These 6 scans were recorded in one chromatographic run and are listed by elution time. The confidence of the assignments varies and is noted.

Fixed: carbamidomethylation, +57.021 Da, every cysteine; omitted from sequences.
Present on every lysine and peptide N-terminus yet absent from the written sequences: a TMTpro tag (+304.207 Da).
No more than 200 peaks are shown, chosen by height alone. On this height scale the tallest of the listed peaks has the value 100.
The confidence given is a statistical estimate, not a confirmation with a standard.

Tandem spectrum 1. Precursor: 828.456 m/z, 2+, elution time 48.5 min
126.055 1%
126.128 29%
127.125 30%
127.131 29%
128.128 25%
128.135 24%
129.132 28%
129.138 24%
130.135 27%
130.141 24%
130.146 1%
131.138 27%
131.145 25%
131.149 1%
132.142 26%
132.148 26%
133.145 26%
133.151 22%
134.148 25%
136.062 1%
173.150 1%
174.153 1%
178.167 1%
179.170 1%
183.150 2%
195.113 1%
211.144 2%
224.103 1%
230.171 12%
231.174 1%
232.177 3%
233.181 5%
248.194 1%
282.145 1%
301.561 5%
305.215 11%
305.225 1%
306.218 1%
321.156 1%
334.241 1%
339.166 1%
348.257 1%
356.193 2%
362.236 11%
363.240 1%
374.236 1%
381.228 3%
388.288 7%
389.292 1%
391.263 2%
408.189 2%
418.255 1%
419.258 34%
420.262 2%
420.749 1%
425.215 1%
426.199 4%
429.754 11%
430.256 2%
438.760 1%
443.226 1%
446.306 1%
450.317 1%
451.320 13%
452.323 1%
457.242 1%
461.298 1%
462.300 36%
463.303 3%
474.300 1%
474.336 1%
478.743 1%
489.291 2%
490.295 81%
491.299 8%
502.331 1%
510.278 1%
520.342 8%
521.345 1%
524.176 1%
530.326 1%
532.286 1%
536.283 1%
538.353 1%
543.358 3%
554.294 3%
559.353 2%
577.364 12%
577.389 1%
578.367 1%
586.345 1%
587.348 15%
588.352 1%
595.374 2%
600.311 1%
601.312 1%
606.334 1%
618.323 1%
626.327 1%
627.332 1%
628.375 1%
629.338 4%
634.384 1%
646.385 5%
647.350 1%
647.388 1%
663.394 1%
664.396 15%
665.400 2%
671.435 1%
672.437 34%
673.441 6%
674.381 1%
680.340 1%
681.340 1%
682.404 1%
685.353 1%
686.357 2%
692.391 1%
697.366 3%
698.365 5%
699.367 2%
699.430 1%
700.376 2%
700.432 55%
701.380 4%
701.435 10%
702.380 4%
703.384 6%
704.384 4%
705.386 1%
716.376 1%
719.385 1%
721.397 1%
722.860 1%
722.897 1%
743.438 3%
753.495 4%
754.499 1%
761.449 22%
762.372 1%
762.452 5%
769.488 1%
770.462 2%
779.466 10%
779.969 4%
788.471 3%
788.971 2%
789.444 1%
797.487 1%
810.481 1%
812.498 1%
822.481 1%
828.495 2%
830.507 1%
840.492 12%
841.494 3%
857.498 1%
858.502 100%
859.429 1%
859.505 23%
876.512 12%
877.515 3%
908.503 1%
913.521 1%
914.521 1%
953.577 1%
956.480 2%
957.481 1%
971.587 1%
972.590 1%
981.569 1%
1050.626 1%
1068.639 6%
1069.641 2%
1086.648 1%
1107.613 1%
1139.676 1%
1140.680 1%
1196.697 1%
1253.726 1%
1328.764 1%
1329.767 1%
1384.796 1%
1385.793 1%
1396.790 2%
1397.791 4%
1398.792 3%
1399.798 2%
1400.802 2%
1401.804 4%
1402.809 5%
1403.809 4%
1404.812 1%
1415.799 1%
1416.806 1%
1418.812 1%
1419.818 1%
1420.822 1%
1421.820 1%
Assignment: GGAPLPPS(ph)GSK
Certainty: probable
Mods: phosphorylation on S8 | Order not fixed by the main ion series: none
Fragment assignments:
y1+: 451.32
y2+: 538.35
y3+: 595.37
y4+: 762.37
y5+: 859.43
y6+: 956.48
y6++: 478.74
b1+: 362.24
b2+: 419.26
b3+: 490.30
b4+: 587.35
b5+: 700.43
b6+: 797.49
y2-H2O+: 520.34
y3-H2O+: 577.36
y4-H3PO4+: 664.40
y5-H3PO4+: 761.45
y5-H3PO4++: 381.23
y6-H3PO4+: 858.50
y6-H3PO4++: 429.75
y7-H3PO4+: 971.59
y8-H3PO4+: 1068.64
y9-H3PO4+: 1139.68
y10-H3PO4+: 1196.70
b10-H3PO4+: 1107.61
a1+: 334.24
a2+: 391.26
a3+: 462.30
a4+: 559.35
a5+: 672.44
a6+: 769.49
parent-H3PO4++: 779.47
internal PL-CO: 183.15
internal PP: 195.11
internal PL: 211.14
tag ion: 305.22
reporter: 126.13
reporter: 127.13
reporter: 127.13
reporter: 128.13
reporter: 128.14
reporter: 129.13
reporter: 129.14
reporter: 130.14
reporter: 130.14
reporter: 130.15
reporter: 131.14
reporter: 131.15
reporter: 131.15
reporter: 132.14
reporter: 132.15
reporter: 133.15
reporter: 133.15
reporter: 134.15
tag ion 13C: 306.22
b1+ 13C: 363.24
b2+ 13C: 420.26
y6-H3PO4++ 13C: 430.26
y1+ 13C: 452.32
a3+ 13C: 463.30
b3+ 13C: 491.30
y2-H2O+ 13C: 521.35
y3-H2O+ 13C: 578.37
b4+ 13C: 588.35
y4-H3PO4+ 13C: 665.40
a5+ 13C: 673.44
b5+ 13C: 701.44
y5-H3PO4+ 13C: 762.45
parent-H3PO4++ 13C: 779.97
y6-H3PO4+ 13C: 859.51
y6+ 13C: 957.48
y7-H3PO4+ 13C: 972.59
y8-H3PO4+ 13C: 1069.64
y9-H3PO4+ 13C: 1140.68

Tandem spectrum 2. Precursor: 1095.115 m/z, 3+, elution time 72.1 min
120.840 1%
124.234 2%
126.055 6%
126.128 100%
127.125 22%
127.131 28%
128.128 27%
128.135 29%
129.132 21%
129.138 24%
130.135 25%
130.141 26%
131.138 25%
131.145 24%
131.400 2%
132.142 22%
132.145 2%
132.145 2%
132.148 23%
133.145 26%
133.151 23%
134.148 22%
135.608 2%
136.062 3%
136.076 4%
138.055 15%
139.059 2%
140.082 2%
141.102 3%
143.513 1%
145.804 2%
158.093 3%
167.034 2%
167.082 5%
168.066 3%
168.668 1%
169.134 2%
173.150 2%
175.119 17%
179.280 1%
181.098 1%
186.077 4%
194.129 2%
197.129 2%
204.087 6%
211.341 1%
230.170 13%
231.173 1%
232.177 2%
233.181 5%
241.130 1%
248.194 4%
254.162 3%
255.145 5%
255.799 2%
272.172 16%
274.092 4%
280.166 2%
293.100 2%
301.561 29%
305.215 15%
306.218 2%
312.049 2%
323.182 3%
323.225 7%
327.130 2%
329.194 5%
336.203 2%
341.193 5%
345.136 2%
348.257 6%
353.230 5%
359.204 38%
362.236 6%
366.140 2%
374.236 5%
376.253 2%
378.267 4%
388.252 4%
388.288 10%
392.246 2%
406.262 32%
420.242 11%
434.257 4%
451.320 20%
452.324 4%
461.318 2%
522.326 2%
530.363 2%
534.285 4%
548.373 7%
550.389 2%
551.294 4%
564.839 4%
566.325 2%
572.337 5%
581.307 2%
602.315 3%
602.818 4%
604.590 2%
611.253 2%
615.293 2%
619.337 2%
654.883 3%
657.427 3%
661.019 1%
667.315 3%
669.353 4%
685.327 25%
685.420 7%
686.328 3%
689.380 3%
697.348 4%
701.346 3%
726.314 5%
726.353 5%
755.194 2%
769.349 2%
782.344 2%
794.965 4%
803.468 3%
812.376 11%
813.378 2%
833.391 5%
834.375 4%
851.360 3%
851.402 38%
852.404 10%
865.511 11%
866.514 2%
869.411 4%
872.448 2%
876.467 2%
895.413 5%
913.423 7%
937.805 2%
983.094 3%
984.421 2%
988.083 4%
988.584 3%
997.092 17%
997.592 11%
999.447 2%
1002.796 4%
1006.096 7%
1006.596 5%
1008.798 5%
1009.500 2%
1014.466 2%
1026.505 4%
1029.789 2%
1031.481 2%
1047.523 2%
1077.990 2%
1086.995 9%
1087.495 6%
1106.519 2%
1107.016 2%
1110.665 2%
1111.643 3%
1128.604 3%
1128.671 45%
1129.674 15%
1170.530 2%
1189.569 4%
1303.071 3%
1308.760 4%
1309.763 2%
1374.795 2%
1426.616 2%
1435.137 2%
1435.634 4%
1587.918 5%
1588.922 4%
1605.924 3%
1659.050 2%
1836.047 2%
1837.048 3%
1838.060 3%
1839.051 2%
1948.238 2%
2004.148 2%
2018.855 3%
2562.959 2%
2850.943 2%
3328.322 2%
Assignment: DNYDTIYTGCDM(ox)DRLT(ph)PS(ph)PNDSPR
Certainty: confident
Mods: oxidation on M12, phosphorylation on T16 and phosphorylation on S18 | Order not fixed by the main ion series: T8-S18, P19-D21
Fragment assignments:
y1+: 175.12
y2+: 272.17
y3+: 359.20
y6+: 685.33
b1+: 420.24
b2+: 534.29
b3+: 697.35
b4+: 812.38
b5+: 913.42
b6+: 1026.51
b7+: 1189.57
y1-NH3+: 158.09
y2-H2O+: 254.16
y2-NH3+: 255.15
y3-H2O+: 341.19
y6-H2O+: 667.32
y8-H3PO4+: 851.40
b5-H2O+: 895.41
a1+: 392.25
a3+: 669.35
internal PND: 327.13
immonium Y: 136.08
tag ion: 305.22
reporter: 126.13
reporter: 127.13
reporter: 127.13
reporter: 128.13
reporter: 128.14
reporter: 129.13
reporter: 129.14
reporter: 130.14
reporter: 130.14
reporter: 131.14
reporter: 131.15
reporter: 132.14
reporter: 132.15
reporter: 132.15
reporter: 132.15
reporter: 133.15
reporter: 133.15
reporter: 134.15
tag ion 13C: 306.22
y6+ 13C: 686.33
b4+ 13C: 813.38
y8-H3PO4+ 13C: 852.40

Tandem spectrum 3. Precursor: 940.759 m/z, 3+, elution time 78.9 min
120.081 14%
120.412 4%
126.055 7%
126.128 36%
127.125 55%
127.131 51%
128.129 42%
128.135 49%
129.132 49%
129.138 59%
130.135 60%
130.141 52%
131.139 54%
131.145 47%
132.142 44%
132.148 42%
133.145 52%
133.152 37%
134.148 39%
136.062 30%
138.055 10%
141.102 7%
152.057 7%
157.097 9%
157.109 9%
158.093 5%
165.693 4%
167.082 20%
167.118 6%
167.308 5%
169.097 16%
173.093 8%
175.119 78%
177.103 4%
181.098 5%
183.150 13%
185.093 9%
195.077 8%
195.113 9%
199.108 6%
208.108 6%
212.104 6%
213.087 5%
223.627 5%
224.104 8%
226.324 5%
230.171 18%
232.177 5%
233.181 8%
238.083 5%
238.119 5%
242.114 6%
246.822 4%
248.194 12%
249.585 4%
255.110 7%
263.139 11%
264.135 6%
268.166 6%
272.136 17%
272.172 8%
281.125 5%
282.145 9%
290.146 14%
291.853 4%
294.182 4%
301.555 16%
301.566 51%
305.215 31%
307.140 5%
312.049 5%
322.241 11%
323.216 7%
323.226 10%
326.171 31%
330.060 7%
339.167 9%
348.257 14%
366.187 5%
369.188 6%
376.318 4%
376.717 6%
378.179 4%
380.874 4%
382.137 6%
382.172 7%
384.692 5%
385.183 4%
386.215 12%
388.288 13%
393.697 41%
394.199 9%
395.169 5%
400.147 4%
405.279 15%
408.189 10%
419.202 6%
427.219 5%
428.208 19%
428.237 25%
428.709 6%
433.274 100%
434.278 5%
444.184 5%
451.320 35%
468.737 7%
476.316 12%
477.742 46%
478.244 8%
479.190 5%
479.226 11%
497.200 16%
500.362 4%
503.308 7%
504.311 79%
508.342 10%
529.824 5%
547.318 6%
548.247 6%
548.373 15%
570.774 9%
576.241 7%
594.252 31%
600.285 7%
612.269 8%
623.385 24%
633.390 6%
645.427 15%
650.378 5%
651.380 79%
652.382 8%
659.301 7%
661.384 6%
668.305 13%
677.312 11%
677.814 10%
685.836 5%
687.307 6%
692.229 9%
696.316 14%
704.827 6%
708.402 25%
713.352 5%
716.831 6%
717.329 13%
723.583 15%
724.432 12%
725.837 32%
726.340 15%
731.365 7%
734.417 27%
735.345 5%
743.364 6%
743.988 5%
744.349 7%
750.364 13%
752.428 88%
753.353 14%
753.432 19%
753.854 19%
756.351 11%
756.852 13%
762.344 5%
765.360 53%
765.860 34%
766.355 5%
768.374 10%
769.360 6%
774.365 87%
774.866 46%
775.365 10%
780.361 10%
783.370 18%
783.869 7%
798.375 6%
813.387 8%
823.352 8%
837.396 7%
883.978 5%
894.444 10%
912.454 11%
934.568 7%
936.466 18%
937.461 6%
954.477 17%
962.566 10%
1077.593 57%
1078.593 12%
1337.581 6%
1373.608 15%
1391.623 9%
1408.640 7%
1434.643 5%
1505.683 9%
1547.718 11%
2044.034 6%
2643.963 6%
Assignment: QAFTPIDPPSGS(ph)ADVS(ph)PAGDRDR
Certainty: likely
Lower-ranked matches: QAFTPIDPPS(ph)GSADVS(ph)PAGDRDR - unlikely
Fragment assignments, taking the likeliest candidate:
y1+: 175.12
y2+: 290.15
y3++: 223.63
y7++: 393.70
b1+: 433.27
b2+: 504.31
b3+: 651.38
b4+: 752.43
b6+: 962.57
b7+: 1077.59
y1-H2O+: 157.11
y1-NH3+: 158.09
y2-H2O+: 272.14
y3-H2O+: 428.24
y5-H2O+: 600.29
y7-H2O+: 768.37
y7-NH3+: 769.36
y7-H2O++: 384.69
y7-NH3++: 385.18
y8-H3PO4++: 428.21
y9-H3PO4+: 954.48
y9-H3PO4++: 477.74
y11-H3PO4++: 570.77
y16-H3PO4++: 823.35
b4-H2O+: 734.42
a1+: 405.28
a2+: 476.32
a3+: 623.39
a4+: 724.43
a6+: 934.57
internal PA-CO: 141.10
internal PS-CO: 157.10
internal PS-H2O: 167.08
internal PP-CO: 167.12
internal PA: 169.10
internal TP-H2O: 181.10
internal PS: 185.09
internal PP: 195.11
internal TP: 199.11
internal DP: 213.09
internal PSG-H2O: 224.10
internal PSG: 242.11
internal PPS-H2O: 264.14
internal PPS: 282.15
internal PID: 326.17
internal PPSG: 339.17
internal TPID: 427.22
internal GDRD: 444.18
immonium F: 120.08
tag ion: 305.22
reporter: 126.13
reporter: 127.13
reporter: 127.13
reporter: 128.13
reporter: 128.14
reporter: 129.13
reporter: 129.14
reporter: 130.14
reporter: 130.14
reporter: 131.14
reporter: 131.15
reporter: 132.14
reporter: 132.15
reporter: 133.15
reporter: 133.15
reporter: 134.15
y7++ 13C: 394.20
y8-H3PO4++ 13C: 428.71
b1+ 13C: 434.28
y9-H3PO4++ 13C: 478.24
b3+ 13C: 652.38
b4+ 13C: 753.43
b7+ 13C: 1078.59

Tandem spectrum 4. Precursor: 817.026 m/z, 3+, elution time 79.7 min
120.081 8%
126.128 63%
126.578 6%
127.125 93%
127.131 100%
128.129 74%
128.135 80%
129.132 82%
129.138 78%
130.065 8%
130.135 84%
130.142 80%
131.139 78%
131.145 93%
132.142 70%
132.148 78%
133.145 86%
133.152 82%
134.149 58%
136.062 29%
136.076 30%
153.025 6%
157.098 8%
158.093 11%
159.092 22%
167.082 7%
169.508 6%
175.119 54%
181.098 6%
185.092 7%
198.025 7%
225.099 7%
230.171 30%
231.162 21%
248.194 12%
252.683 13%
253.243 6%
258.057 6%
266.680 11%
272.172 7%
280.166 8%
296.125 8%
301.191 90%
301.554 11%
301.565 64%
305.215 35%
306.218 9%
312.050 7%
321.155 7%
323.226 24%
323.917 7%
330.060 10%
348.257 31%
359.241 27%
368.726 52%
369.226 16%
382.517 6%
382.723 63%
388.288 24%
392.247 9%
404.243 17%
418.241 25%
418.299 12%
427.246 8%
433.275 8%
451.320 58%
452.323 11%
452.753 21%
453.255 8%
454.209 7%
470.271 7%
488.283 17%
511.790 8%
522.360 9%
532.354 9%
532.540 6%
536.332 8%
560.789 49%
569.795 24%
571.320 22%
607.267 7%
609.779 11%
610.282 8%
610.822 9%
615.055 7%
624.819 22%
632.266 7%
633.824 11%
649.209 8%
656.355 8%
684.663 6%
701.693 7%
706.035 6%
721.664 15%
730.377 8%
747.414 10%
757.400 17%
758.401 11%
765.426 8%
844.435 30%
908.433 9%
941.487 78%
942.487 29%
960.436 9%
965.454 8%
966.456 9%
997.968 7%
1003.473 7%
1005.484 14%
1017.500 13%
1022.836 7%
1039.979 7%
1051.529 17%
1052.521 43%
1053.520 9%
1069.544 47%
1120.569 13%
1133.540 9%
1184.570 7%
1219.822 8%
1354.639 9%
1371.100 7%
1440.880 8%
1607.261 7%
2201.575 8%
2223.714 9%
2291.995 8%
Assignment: RAS(ph)YAST(ph)DQPSWM(ox)ELAR
Certainty: possible
Lower-ranked matches: RAS(ph)YAS(ph)TDQPSWM(ox)ELAR - unlikely
Fragment assignments, taking the likeliest candidate:
y1+: 175.12
y3+: 359.24
y4+: 488.28
y7+: 908.43
y8+: 1005.48
y9+: 1133.54
b1++: 231.16
b2+: 532.35
b2++: 266.68
y1-NH3+: 158.09
y4-H2O+: 470.27
y5-CH4SO+: 571.32
y6-CH4SO+: 757.40
y7-CH4SO+: 844.44
y8-CH4SO+: 941.49
y9-CH4SO+: 1069.54
y10-CH4SO+: 1184.57
b3-H3PO4++: 301.19
b4-H3PO4++: 382.72
b5-H3PO4++: 418.24
b8-H3PO4++: 609.78
immonium Y: 136.08
immonium W: 159.09
tag ion: 305.22
reporter: 126.13
reporter: 127.13
reporter: 127.13
reporter: 128.13
reporter: 128.14
reporter: 129.13
reporter: 129.14
reporter: 130.14
reporter: 130.14
reporter: 131.14
reporter: 131.15
reporter: 132.14
reporter: 132.15
reporter: 133.15
reporter: 133.15
reporter: 134.15
tag ion 13C: 306.22
b8-H3PO4++ 13C: 610.28
y6-CH4SO+ 13C: 758.40
y8-CH4SO+ 13C: 942.49

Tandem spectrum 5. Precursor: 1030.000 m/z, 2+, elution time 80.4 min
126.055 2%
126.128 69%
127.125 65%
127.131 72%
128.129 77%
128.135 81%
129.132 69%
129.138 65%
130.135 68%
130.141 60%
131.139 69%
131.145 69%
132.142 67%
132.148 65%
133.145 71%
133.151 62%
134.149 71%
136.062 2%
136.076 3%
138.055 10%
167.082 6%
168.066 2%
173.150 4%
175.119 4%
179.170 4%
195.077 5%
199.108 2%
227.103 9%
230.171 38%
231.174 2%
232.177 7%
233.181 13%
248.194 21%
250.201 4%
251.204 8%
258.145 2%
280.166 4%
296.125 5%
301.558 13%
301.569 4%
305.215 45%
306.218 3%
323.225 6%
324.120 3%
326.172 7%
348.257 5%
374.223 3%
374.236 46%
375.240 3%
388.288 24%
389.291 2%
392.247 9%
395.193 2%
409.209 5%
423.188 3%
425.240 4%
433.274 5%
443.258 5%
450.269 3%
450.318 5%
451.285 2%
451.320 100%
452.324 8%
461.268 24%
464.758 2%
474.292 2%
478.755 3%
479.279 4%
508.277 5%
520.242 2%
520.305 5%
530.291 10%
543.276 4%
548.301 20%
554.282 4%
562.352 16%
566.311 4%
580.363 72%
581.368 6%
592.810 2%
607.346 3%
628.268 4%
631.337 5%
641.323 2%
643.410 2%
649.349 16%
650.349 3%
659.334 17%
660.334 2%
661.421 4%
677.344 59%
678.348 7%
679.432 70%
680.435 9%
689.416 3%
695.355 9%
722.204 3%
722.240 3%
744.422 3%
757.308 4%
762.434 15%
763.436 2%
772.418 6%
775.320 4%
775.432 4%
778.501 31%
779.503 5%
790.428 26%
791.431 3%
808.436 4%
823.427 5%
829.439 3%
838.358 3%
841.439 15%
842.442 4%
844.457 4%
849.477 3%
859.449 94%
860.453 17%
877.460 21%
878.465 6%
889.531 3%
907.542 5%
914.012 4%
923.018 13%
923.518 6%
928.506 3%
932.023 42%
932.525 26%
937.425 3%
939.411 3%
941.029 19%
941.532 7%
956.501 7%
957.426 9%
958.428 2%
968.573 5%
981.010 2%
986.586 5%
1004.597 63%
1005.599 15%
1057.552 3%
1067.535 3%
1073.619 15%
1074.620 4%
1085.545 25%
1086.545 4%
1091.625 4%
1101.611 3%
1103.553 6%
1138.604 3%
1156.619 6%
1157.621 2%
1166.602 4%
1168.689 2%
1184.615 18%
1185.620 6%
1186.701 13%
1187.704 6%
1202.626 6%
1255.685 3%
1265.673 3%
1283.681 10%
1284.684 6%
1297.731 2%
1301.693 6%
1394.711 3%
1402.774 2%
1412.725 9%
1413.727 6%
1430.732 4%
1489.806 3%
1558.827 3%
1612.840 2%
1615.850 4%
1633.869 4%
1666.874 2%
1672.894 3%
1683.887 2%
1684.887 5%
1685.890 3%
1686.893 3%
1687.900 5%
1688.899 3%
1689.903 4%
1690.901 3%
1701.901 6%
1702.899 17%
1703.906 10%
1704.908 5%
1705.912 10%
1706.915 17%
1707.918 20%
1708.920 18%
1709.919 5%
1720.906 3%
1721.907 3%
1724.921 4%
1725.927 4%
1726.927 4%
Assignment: SSS(ph)ELS(ph)PEVVEK
Certainty: likely
Lower-ranked matches: SS(ph)SELS(ph)PEVVEK - unlikely
Fragment assignments, taking the likeliest candidate:
y1+: 451.32
y2+: 580.36
y3+: 679.43
y4+: 778.50
y5+: 907.54
y6+: 1004.60
b1+: 392.25
b2+: 479.28
b4+: 775.32
y2-H2O+: 562.35
y3-H2O+: 661.42
y5-H2O+: 889.53
y6-H2O+: 986.59
y7-H3PO4+: 1073.62
y8-H3PO4+: 1186.70
b2-H2O+: 461.27
b3-H3PO4+: 548.30
b3-H2O+: 628.27
b4-H3PO4+: 677.34
b4-H2O+: 757.31
b5-H3PO4+: 790.43
b6-H3PO4+: 957.43
a2+: 451.29
parent-H3PO4++: 981.01
internal PEV: 326.17
internal PEVV: 425.24
internal PEVVE: 554.28
tag ion: 305.22
reporter: 126.13
reporter: 127.13
reporter: 127.13
reporter: 128.13
reporter: 128.14
reporter: 129.13
reporter: 129.14
reporter: 130.14
reporter: 130.14
reporter: 131.14
reporter: 131.15
reporter: 132.14
reporter: 132.15
reporter: 133.15
reporter: 133.15
reporter: 134.15
tag ion 13C: 306.22
y1+ 13C: 452.32
y2+ 13C: 581.37
b4-H3PO4+ 13C: 678.35
y3+ 13C: 680.44
y4+ 13C: 779.50
b5-H3PO4+ 13C: 791.43
b6-H3PO4+ 13C: 958.43
y6+ 13C: 1005.60
y7-H3PO4+ 13C: 1074.62
y8-H3PO4+ 13C: 1187.70

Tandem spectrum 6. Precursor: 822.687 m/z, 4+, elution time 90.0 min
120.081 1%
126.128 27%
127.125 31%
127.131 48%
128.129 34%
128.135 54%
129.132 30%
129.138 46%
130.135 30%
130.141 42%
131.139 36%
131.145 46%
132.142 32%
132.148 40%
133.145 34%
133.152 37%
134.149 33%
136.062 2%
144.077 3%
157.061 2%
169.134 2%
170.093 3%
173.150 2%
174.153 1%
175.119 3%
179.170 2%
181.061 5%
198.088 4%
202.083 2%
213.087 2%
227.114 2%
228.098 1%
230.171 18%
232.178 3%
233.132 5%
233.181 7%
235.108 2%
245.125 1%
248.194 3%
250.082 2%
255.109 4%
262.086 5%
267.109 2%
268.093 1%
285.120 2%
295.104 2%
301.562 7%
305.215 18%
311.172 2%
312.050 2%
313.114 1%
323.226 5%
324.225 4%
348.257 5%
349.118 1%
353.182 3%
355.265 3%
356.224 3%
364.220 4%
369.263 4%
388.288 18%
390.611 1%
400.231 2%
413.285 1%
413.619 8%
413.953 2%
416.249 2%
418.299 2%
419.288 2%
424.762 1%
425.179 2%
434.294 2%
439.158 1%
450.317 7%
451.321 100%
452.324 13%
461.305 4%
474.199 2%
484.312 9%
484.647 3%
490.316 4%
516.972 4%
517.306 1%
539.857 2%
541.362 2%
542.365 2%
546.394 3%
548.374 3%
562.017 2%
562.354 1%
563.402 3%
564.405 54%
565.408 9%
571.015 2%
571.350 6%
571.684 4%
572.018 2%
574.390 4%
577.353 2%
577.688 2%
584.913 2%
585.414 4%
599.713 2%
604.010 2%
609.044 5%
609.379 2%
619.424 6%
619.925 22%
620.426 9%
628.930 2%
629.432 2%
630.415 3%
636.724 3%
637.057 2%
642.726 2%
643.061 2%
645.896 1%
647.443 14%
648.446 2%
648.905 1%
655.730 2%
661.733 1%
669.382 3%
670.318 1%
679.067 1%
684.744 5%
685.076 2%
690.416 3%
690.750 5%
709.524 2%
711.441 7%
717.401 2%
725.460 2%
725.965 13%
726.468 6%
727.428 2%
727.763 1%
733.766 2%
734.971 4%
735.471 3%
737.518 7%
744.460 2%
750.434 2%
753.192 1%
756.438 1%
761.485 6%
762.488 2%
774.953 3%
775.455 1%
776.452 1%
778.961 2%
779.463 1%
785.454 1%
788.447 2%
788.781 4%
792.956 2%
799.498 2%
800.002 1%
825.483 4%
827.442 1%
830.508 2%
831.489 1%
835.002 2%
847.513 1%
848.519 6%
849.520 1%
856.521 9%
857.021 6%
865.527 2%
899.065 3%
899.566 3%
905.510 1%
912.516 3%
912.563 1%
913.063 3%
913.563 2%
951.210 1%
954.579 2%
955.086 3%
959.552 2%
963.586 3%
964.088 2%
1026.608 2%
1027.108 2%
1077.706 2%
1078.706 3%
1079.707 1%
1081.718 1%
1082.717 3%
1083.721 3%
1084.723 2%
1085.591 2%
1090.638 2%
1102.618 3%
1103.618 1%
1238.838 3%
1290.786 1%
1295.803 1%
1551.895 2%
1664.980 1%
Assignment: KKS(ph)PDFNLTGS(ph)QSNM(ox)LK
Certainty: likely
Lower-ranked matches: KKS(ph)PDFNLT(ph)GSQSNM(ox)LK - unlikely; KKS(ph)PDFNLTGSQS(ph)NM(ox)LK - unlikely
Fragment assignments, taking the likeliest candidate:
y1+: 451.32
y2+: 564.41
y3+: 711.44
y3++: 356.22
y4+: 825.48
y5+: 912.52
b1+: 737.52
b1++: 369.26
b2++: 585.41
b2+++: 390.61
b5++: 774.95
b5+++: 516.97
b7++: 905.51
b7+++: 604.01
y1-NH3+: 434.29
y2-H2O+: 546.39
y3-CH4SO+: 647.44
y3-CH4SO++: 324.23
y4-CH4SO+: 761.49
y5-CH4SO+: 848.52
b3-H3PO4+: 1238.84
b3-H3PO4++: 619.93
b5-H3PO4++: 725.97
b6-H3PO4++: 799.50
b7-H3PO4++: 856.52
b8-H3PO4++: 913.06
b9-H3PO4++: 963.59
a1+: 709.52
internal SN: 202.08
internal PD: 213.09
internal NM(ox): 262.09
internal SNM(ox): 349.12
internal LTGS(ph): 439.16
internal PDFN: 474.20
immonium F: 120.08
tag ion: 305.22
reporter: 126.13
reporter: 127.13
reporter: 127.13
reporter: 128.13
reporter: 128.14
reporter: 129.13
reporter: 129.14
reporter: 130.14
reporter: 130.14
reporter: 131.14
reporter: 131.15
reporter: 132.14
reporter: 132.15
reporter: 133.15
reporter: 133.15
reporter: 134.15
y1+ 13C: 452.32
b5+++ 13C: 517.31
y2+ 13C: 565.41
b3-H3PO4++ 13C: 620.43
y3-CH4SO+ 13C: 648.45
b5-H3PO4++ 13C: 726.47
y4-CH4SO+ 13C: 762.49
b5++ 13C: 775.46
b6-H3PO4++ 13C: 800.00
y5-CH4SO+ 13C: 849.52
b7-H3PO4++ 13C: 857.02
b8-H3PO4++ 13C: 913.56
b9-H3PO4++ 13C: 964.09

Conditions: The sample is from Mus musculus. Brain proteome and phosphoproteome of APP knock-in (NL-G-F) mice were profiled with TMT labelling and compared with wild type controls to understand molecular changes in amyloid pathology. Experimental condition: material: brain. The enzyme used for digestion was trypsin. Fragmentation: HCD; instrument: Q Exactive HF.